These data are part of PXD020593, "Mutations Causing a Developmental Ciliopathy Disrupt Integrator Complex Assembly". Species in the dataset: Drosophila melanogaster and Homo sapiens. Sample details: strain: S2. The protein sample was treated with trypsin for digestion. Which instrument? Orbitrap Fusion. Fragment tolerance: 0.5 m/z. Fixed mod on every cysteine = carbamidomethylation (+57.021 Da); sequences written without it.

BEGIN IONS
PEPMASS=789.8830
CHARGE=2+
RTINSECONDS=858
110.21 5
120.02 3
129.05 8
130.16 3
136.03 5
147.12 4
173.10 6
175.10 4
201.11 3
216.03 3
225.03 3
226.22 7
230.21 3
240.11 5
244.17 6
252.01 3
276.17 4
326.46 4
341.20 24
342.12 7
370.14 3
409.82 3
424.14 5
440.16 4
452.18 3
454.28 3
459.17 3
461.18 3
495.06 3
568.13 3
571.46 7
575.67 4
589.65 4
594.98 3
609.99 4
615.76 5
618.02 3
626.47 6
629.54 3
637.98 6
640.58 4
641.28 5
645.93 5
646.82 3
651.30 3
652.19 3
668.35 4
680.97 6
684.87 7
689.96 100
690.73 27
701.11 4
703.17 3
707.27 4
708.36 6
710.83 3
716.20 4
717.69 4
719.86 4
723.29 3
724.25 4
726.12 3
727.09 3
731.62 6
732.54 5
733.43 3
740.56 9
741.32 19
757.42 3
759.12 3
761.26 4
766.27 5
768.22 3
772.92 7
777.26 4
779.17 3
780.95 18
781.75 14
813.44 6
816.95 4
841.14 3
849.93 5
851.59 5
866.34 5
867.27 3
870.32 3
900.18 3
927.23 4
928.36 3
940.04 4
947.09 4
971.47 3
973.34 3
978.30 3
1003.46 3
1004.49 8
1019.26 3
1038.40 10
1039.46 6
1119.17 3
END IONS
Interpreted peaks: y1 147.12; y2 244.17; y3 341.20; y7 813.44; y13^2 689.96; b2 201.11; b8 766.27; a2 173.10; p-H2O^2 780.95
Suggested sequence: SLPPGEANSCPQPPK
Match probability: 0.98
Alternatives: nothing close
PTMs: only the fixed ones | Elemental formula: C67H107N19O23S | Matched intensity: 29% | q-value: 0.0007 | From protein: Bifunctional lysine-specific demethylase and histidyl-hydroxylase NO66 (NO66, Q7K4H4) | Position in protein: 155-169